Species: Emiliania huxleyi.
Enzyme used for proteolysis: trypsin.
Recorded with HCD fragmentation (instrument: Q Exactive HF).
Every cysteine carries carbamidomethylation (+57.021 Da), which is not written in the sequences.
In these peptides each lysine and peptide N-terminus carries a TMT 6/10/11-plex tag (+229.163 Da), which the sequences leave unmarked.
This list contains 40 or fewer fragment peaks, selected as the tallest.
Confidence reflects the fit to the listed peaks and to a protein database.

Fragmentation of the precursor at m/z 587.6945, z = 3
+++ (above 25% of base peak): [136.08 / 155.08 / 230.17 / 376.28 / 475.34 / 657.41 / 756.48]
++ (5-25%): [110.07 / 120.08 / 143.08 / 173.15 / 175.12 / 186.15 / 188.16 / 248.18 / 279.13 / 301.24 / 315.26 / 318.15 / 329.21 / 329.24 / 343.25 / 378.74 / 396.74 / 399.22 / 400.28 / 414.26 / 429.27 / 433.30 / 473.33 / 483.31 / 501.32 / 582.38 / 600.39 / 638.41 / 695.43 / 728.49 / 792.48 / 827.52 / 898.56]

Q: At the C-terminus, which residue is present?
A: Lysine, K.

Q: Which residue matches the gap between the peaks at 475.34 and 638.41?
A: Between the peaks lies a gap of 163.07, matching tyrosine (Y), for which the residue mass is 163.06.

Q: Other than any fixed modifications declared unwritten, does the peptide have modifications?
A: No, none to report.

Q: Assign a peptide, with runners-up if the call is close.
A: {"LGTVGVAAAPGYVK": "99%"}

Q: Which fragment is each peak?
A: 136.08 [immonium Y], 143.08 [internal AA], 155.08 [internal PG], 230.17 [whole tag], 315.26 [a1], 318.15 [internal PGY], 343.25 [b1], 376.28 [y1], 396.74 [y5++], 400.28 [b2], 473.33 [a3], 475.34 [y2], 483.31 [b3-H2O], 501.32 [b3], 582.38 [b4-H2O], 600.39 [b4], 638.41 [y3], 657.41 [b5], 695.43 [y4], 728.49 [a6], 756.48 [b6], 792.48 [y5], 827.52 [b7], 898.56 [b8]

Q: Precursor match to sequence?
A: Since the calculated m/z is 587.6940, the error works out to +0.8 ppm.

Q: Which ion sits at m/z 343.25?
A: Assignment for m/z 343.25: b1, i.e. the first residue (L), charge 1+.